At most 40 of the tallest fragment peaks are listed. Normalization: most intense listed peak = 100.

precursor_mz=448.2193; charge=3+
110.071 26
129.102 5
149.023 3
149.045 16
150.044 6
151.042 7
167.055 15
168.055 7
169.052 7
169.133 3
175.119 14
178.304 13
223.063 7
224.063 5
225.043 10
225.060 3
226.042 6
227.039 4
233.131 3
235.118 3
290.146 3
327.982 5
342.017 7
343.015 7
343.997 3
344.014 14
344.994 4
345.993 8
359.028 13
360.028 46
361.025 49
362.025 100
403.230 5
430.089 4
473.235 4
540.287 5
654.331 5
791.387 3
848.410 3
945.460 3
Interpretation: M[Oxidation]LHPGHNHLDR
Reliability: 98%
Modifications: oxidation on M1
Formula: C56H87N21O16S
Calculated monoisotopic mass: 1341.6360 Da
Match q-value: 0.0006
Protein: Tyrosinase copper-binding domain-containing protein (O3P69_015327, A0AAW0T6A2)
Position in protein: 534-544
Residues whose order the peaks leave open: M1-H3
Peak labels:
- imm H, 110.071
- y1, 175.119
- a2, 233.131
- y2, 290.146
- y3, 403.230
- y8^2, 473.235
- y4, 540.287
- y5, 654.331
- y6, 791.387
- y7, 848.410
- y8, 945.460

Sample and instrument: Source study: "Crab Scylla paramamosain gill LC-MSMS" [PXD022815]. The sample was sourced from Scylla paramamosain. Enzyme: trypsin. Peptides were fragmented with HCD and the spectra were recorded on Orbitrap Fusion Lumos.